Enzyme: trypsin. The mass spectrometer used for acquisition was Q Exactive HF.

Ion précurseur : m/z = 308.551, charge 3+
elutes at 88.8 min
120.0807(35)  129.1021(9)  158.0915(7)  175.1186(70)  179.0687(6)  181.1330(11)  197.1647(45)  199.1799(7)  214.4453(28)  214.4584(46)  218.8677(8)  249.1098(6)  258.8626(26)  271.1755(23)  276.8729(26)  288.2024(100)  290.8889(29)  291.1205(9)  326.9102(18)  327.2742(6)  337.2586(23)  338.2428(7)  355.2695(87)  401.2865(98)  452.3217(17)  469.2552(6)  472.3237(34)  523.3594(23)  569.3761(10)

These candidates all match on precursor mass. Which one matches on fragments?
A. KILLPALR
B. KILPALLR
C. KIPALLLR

Choice B (KILPALLR). The number of matched b and y ions is 4 for A, 8 for B and 4 for C.

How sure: 0.99
Annotation: y1 +R = 175.1186, y2 +L = 288.2024, y3 +L = 401.2865, y4 +A = 472.3237, y5 +P = 569.3761, b3 +KIL = 355.2695, b4 +P = 452.3217, b5 +A = 523.3594, y1-NH3 = 158.0915, y2-NH3 = 271.1755, b3-H2O = 337.2586, b3-NH3 = 338.2428, a3 = 327.2742